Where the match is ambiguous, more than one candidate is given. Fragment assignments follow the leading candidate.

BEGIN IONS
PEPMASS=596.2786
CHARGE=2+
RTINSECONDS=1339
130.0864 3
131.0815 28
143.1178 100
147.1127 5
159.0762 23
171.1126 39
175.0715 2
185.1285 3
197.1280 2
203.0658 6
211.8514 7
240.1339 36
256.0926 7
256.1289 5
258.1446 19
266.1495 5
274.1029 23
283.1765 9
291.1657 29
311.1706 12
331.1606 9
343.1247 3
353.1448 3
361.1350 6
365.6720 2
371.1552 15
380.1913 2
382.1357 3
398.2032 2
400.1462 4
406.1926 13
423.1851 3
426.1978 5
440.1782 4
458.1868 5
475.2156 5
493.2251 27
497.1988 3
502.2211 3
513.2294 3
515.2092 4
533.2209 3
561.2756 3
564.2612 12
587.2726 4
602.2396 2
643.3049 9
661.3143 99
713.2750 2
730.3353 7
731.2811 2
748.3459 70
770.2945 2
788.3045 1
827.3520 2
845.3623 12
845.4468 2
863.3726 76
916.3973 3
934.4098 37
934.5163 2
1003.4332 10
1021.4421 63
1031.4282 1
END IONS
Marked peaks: [(147.1127, "y1 +K"), (291.1657, "y3 +GS"), (406.1926, "y4 +D"), (493.2251, "y5 +S"), (564.2612, "y6 +A"), (661.3143, "y7 +P"), (331.1606, "y7^2+"), (748.3459, "y8 +S"), (863.3726, "y9 +D"), (934.4098, "y10 +A"), (1021.4421, "y11 +S"), (171.1126, "b2 +GL"), (258.1446, "b3 +S"), (130.0864, "y1-NH3"), (475.2156, "y5-H2O"), (643.3049, "y7-H2O"), (730.3353, "y8-H2O"), (365.6720, "y8-H2O^2+"), (845.3623, "y9-H2O"), (423.1851, "y9-H2O^2+"), (916.3973, "y10-H2O"), (1003.4332, "y11-H2O"), (502.2211, "y11-H2O^2+"), (240.1339, "b3-H2O"), (311.1706, "b4-H2O"), (426.1978, "b5-H2O"), (513.2294, "b6-H2O"), (143.1178, "a2"), (587.2726, "parent-H2O^2+"), (131.0815, "int SA-CO"), (159.0762, "int SA"), (175.0715, "int DS-CO"), (203.0658, "int DS"), (256.0926, "int SAD-H2O"), (256.1289, "int SPA"), (274.1029, "int SAD"), (361.1350, "int SADS"), (371.1552, "int ADSP"), (515.2092, "int PASDGS")]
Assignment: GLSADSPASDGSK - very strong
Formula: C47H78N14O22 | Calculated mass: 1190.5415 Da | Precursor mass error: +1.0 ppm | Backbone bonds with an ion: 10 of 12 | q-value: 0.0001 | Precursor neutral mass: 1190.543 Da | Residues the ladder does not order: G1-L2, G11-S12

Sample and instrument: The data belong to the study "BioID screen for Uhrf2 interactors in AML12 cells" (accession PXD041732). Material from Mus musculus was analysed. Experimental condition: strain: AML12; material: hepatocyte cell line cells; genotype: doxycycline-inducible Uhrf2-BioID; treatment: doxycycline + MG-132; dose: doxycycline 10 ug/ml, MG-132 5 uM; medium: DMEM, 10% FBS, 1% penicillin/streptomycin, 50 uM biotin; extract: streptavidin pull-down of biotinylated proteins. Digestion of the proteins employed trypsin. The instrument was Q Exactive HF.